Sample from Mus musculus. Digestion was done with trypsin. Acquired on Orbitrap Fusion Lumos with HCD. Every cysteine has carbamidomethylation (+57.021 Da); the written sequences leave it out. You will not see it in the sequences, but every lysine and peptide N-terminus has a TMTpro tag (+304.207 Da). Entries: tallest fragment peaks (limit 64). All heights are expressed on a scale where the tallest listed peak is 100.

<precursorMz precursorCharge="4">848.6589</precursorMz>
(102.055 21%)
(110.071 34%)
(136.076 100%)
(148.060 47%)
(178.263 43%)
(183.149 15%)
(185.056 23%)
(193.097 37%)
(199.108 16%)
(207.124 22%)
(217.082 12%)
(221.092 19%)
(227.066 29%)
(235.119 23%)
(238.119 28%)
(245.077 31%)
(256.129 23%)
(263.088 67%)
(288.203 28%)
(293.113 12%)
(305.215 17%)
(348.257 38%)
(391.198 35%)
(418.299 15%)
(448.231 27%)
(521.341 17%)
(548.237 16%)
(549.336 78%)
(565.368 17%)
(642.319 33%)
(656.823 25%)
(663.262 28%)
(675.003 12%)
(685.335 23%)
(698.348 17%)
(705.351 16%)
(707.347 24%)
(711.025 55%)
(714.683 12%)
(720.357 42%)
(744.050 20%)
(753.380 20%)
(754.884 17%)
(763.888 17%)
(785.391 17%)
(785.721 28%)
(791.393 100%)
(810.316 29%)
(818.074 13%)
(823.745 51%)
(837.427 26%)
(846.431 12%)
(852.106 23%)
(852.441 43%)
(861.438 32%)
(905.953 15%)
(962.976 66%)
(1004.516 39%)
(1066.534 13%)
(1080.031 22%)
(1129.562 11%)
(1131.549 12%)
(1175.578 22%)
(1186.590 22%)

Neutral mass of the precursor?
With 1.00728 as the proton mass, (m/z − 1.00728) × 4 = 3390.606 Da.

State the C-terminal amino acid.
Glutamate (E)

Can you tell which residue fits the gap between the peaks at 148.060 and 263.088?
Gap of 115.028 observed, consistent with residue mass 115.027 for aspartate (D).

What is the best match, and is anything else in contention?
PFPWGDGNHTLFHNPHVNPLPTGYEDE, 99%

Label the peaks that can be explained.
102.06 [Imm-E] | 110.07 [Imm-H] | 136.08 [Imm-Y] | 148.06 [y1] | 193.10 [GY-CO internal] | 199.11 [PT internal] | 207.12 [PH-CO internal] | 221.09 [GY internal] | 235.12 [PH internal] | 238.12 [PTG-H2O internal] | 245.08 [y2-H2O] | 256.13 [PTG internal] | 263.09 [y2] | 293.11 [YE internal] | 305.22 [intact tag] | 448.23 [NPHV internal] | 521.34 [a2] | 548.24 [PTGYE internal] | 549.34 [b2] | 642.32 [b14+++] | 656.82 [b9++] | 663.26 [PTGYED internal] | 698.35 [b10-H2O++] | 707.35 [b10++] | 720.36 [b16+++] | 753.38 [b17+++] | 754.88 [b11-H2O++] | 763.89 [b11++] | 791.39 [b18+++] | 810.32 [y7] | 823.75 [b19+++] | 837.43 [b12++] | 861.44 [b20+++] | 905.95 [b13++] | 962.98 [b14++] | 1004.52 [b6] | 1080.03 [b16++] | 1129.56 [b17++] | 1175.58 [b8] | 1186.59 [b18++]

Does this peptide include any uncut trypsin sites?
No site was missed.

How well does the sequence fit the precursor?
The calculated m/z equals 848.6577; accordingly, the error equals +1.4 ppm.